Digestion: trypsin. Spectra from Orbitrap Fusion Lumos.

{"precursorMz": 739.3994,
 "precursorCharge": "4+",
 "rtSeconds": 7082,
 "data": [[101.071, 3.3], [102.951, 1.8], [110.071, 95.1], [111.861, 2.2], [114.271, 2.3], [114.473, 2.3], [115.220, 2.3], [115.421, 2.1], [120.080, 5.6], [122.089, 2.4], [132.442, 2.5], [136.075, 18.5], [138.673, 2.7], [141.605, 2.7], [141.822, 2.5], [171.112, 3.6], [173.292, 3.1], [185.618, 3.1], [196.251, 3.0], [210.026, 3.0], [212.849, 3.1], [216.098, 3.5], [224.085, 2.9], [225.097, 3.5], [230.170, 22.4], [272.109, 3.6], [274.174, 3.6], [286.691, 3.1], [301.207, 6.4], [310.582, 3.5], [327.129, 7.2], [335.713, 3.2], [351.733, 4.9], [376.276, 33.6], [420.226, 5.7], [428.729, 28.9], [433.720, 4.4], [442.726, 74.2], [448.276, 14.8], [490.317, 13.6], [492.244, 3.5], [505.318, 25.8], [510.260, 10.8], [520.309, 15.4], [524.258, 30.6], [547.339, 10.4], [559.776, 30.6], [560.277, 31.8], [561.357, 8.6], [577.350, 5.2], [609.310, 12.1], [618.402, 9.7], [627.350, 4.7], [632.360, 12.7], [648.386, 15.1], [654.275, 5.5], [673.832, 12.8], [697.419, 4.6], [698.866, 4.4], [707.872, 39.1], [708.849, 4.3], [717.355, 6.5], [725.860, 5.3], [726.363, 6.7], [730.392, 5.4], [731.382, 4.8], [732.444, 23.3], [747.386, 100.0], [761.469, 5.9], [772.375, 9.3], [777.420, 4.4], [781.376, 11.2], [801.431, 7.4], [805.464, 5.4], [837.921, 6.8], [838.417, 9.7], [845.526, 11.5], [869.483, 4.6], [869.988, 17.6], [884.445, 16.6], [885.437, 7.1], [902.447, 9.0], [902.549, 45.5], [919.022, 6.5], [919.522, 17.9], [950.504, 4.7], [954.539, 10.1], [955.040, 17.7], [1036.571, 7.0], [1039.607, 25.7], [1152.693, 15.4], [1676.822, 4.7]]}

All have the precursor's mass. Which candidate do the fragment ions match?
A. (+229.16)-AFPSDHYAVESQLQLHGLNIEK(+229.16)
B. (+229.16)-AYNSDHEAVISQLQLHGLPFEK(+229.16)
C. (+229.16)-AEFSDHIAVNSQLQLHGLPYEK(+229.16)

Choose A, (+229.16)-AFPSDHYAVESQLQLHGLNIEK(+229.16). Matched b and y ion counts: 25 for A, 5 for B and 3 for C.

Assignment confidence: firm, 99%
Fragment annotation:
b(5)	747.39
imm(H)	110.07
b(6)++	442.73
y(6)	902.55
y(1)	376.28
b(8)++ isotope	560.28
b(7)++	524.26
b(8)++	559.78
y(2)	505.32
y(7)	1039.61
y(4)	732.44
intact tag	230.17
imm(Y)	136.08
y(15)++ isotope	955.04
b(6)	884.45
y(8)	1152.69
y(7)++	520.31
b(2)	448.28
b(10)++	673.83
b(4)	632.36
b(9)++	609.31
y(5)	845.53
b(12)++	781.38
y(15)++	954.54
b(13)++ isotope	838.42
y(3)	618.40
b(12)-H2O++	772.38
b(13)++	837.92
y(14)++	919.02
b(1)	301.21
imm(F)	120.08
y(10)++	697.42
y(13)++	869.48
b(6)-H2O++	433.72
AV internal	171.11
SQ internal	216.10
imm(Q)	101.07